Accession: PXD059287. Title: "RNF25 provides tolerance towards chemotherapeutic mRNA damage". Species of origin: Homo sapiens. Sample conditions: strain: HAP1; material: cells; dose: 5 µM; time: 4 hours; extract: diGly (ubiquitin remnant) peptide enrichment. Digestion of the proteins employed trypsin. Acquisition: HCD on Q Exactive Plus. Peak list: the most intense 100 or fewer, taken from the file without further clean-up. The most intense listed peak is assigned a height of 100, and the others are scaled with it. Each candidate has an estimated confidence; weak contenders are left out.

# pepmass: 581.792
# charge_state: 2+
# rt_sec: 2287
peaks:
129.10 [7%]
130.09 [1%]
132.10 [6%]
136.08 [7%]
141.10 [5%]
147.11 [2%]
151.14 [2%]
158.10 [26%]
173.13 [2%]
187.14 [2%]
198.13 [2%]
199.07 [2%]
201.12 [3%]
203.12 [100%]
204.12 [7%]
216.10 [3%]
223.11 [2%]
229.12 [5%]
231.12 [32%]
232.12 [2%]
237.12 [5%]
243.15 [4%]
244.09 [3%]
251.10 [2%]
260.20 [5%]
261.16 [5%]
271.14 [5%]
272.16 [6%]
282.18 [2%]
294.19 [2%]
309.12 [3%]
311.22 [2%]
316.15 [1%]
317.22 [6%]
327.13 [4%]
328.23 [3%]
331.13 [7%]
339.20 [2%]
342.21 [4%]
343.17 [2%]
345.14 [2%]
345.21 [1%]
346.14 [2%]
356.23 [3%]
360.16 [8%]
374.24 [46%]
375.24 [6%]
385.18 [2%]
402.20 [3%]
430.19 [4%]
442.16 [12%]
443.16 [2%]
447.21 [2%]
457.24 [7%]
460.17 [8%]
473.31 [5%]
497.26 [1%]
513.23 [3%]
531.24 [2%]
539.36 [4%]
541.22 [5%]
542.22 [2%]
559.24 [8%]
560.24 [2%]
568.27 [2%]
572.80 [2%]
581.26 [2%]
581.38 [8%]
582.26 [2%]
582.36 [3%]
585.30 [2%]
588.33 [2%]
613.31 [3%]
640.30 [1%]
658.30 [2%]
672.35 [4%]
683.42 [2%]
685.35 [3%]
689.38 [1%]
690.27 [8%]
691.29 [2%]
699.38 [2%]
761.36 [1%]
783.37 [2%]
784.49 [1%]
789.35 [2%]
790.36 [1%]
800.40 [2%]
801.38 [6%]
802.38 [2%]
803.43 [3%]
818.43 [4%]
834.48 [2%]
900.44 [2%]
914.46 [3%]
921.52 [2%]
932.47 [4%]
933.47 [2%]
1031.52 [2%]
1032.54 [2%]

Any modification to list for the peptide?
Yes, this peptide has a diglycine remnant of ubiquitin on K8.

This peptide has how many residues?
Number of residues: 9.

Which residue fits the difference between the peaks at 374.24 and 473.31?
Gap 99.07: valine (V), residue mass 99.07.

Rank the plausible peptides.
- MVESQDVK(gg)I (confidence 99%)

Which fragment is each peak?
ion	m/z
y1 +I	132.10
y2 +K(gg)	374.24
y3 +V	473.31
y4 +D	588.33
y6 +SQ	803.43
y7 +E	932.47
b2 +MV	231.12
b3 +E	360.16
b6 +SQD	690.27
b7 +V	789.35
y2-H2O	356.23
y7-H2O	914.46
a2	203.12
internal-VE-CO	201.12
internal-SQ	216.10
internal-VE	229.12
internal-QD	244.09
internal-VES	316.15
internal-ESQ-H2O	327.13
internal-SQD	331.13
internal-VK(gg)	342.21
internal-ESQ	345.14
internal-SQDV	430.19
internal-DVK(gg)	457.24
internal-ESQD	460.17
internal-QDVK(gg)	585.30
a2 M+1	204.12
b2 M+1	232.12
y2 M+1	375.24
y7 M+1	933.47